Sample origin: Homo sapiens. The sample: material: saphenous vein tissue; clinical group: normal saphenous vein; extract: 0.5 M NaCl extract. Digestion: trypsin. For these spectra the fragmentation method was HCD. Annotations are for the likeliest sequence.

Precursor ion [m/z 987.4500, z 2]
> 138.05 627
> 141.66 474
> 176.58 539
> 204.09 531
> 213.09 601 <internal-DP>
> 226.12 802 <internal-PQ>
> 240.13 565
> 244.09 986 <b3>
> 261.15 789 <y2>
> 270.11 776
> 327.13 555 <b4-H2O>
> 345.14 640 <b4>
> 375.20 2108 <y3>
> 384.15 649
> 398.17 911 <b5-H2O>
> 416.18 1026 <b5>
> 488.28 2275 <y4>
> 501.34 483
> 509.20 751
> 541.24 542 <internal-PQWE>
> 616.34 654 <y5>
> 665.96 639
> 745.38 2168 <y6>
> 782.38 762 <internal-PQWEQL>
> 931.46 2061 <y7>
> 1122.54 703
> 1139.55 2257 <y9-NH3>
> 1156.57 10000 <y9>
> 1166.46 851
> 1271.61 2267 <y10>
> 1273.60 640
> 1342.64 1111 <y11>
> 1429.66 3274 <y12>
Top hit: GGETAQSADPQWEQLNNK as its M+1 isotope
Confidence in the match: leaning
Lower-ranked matches: GGETAQ[Deamidated]SADPQWEQLNNK (doubtful)
Either deamidation, or the instrument picked a heavier isotope.
Source protein: Heparin cofactor 2 (SERPIND1, P05546) | Location: 31-48 | Protein's organism: Homo sapiens